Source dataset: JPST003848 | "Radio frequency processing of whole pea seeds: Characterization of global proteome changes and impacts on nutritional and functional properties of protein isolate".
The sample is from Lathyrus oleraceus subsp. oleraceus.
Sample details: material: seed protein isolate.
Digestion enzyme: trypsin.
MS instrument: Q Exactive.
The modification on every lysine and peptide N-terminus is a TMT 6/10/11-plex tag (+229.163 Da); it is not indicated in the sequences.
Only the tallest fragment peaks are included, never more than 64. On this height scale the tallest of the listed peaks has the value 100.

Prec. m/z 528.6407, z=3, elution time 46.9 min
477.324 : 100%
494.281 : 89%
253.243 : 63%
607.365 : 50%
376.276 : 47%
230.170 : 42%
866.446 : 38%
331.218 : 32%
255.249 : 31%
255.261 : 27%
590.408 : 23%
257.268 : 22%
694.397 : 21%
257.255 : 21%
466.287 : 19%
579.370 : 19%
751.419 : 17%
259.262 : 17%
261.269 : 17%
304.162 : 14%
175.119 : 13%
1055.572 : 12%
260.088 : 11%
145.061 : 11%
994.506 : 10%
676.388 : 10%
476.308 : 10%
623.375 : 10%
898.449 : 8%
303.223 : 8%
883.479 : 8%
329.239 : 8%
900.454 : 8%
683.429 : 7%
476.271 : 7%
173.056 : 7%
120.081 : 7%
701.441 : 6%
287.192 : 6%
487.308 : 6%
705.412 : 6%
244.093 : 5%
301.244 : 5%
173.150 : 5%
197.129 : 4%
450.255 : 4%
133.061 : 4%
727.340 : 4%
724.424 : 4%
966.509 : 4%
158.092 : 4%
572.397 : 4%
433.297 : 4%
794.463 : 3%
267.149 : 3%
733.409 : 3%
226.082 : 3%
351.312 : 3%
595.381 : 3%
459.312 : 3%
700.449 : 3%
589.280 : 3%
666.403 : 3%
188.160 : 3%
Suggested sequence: TYISGDQLTK
Conf.: confident, 99%
Could also be: n/a
Molecular formula: C65[13C]8H120N14[15N]2O22; Monoisotopic mass: 1582.8972 Da; Bonds covered: 9 of 9; Neutral mass: 1582.900 Da; Order not fixed by the main ion series: none
Peak annotations: 145.061 [internal-SG], 173.056 [internal-GD], 230.170 [tag ion], 244.093 [internal-DQ], 260.088 [internal-SGD], 287.192 [y3-NH3(2+)], 303.223 [a1], 331.218 [b1], 376.276 [y1], 459.312 [y2-H2O], 466.287 [a2], 476.271 [b2-H2O], 477.324 [y2], 494.281 [b2], 572.397 [y3-H2O], 579.370 [a3], 590.408 [y3], 607.365 [b3], 666.403 [a4], 676.388 [b4-H2O], 694.397 [b4], 700.449 [y4-H2O], 701.441 [y4-NH3], 733.409 [b5-H2O], 751.419 [b5], 866.446 [b6], 966.509 [a7], 994.506 [b7]